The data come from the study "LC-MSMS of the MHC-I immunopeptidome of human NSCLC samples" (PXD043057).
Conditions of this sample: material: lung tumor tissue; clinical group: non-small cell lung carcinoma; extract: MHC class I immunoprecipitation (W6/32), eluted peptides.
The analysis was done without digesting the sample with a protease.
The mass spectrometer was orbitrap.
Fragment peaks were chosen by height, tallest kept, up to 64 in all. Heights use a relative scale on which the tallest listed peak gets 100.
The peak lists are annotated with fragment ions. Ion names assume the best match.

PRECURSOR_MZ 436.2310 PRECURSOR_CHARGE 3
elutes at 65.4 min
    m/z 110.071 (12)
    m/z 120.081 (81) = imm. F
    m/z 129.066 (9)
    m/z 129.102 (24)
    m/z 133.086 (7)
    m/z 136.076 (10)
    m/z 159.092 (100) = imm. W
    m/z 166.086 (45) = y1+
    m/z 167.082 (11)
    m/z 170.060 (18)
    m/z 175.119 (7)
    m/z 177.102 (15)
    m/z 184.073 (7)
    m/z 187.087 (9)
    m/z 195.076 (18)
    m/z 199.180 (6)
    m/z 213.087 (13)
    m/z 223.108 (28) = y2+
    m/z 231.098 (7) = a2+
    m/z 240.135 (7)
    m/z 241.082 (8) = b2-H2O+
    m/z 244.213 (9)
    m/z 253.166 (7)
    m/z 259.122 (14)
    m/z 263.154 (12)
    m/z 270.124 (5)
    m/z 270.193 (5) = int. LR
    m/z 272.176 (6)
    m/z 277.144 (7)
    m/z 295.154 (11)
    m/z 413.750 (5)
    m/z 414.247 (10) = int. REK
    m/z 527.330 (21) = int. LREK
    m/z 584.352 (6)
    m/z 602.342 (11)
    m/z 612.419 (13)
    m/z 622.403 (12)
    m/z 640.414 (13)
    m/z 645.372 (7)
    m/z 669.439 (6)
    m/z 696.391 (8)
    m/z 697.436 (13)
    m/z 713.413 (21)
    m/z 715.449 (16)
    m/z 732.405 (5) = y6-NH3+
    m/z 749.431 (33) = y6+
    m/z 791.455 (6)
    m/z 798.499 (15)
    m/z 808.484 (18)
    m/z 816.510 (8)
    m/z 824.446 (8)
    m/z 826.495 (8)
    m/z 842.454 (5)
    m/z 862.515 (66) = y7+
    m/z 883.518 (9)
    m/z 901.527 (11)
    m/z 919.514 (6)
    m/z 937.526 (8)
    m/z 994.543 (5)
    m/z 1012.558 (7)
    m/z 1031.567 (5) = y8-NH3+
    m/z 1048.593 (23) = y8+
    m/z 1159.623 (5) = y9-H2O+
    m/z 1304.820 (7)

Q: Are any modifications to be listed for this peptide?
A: No.

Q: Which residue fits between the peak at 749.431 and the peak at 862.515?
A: Gap 113.084: leucine or isoleucine (L/I), residue mass 113.084.

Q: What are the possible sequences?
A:
1. EEWLREKLGF	high

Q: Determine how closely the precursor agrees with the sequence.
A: Error -0.4 ppm vs. calculated m/z 436.2312.

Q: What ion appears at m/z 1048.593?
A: m/z 1048.593 is due to y8+, that is, the last 8 residues (WLREKLGF), charge 1+.

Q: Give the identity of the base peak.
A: m/z 159.092 is imm. W: the immonium ion of tryptophan.